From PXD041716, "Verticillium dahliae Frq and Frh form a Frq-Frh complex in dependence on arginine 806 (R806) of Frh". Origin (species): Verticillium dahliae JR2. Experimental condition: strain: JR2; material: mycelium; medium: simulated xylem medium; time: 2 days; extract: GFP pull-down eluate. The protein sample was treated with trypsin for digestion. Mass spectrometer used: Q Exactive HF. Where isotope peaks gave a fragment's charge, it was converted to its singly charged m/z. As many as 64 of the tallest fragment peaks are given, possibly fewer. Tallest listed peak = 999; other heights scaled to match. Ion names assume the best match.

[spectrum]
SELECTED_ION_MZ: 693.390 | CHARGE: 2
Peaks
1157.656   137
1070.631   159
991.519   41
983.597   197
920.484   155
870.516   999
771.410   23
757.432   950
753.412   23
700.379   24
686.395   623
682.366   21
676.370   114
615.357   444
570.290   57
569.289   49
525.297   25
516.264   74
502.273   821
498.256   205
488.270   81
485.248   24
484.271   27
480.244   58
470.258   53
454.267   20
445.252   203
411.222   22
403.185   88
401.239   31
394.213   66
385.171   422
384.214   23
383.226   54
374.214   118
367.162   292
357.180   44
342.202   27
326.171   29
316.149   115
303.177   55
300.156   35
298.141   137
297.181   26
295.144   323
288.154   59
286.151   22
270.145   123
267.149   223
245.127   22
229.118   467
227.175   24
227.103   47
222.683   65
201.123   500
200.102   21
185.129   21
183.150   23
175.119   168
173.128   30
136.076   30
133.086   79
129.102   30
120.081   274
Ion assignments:
| m/z | ion |
|---|---|
| 870.516 | y9 |
| 757.432 | y8 |
| 502.273 | y5 |
| 686.395 | y7 |
| 201.123 | a2 |
| 229.118 | b2 |
| 615.357 | y6 |
| 385.171 | b4-H2O |
| 498.256 | b5-H2O |
| 445.252 | y4 |
| 983.597 | y10 |
| 175.119 | y1 |
| 1070.631 | y11 |
| 1157.656 | y12 |
| 298.141 | b3-H2O |
| 374.214 | y3 |
| 316.149 | b3 |
| 403.185 | b4 |
| 488.270 | a5 |
| 516.264 | b5 |
| 288.154 | a3 |
| 303.177 | y2 |
| 401.239 | int LSSI |
| 227.175 | int IL |
| 485.248 | y5-NH3 |
| 753.412 | b8-H2O |
| 286.151 | y2-NH3 |
| 185.129 | int LA |
| 200.102 | int AQ |
Matches: {"DLSSILAALGAAQR": 0.99}
Calculated mass: 1384.7674 Da | Matched intensity: 74% | Measured neutral mass: 1384.765 Da | Order not shown by the fragments: D1-L2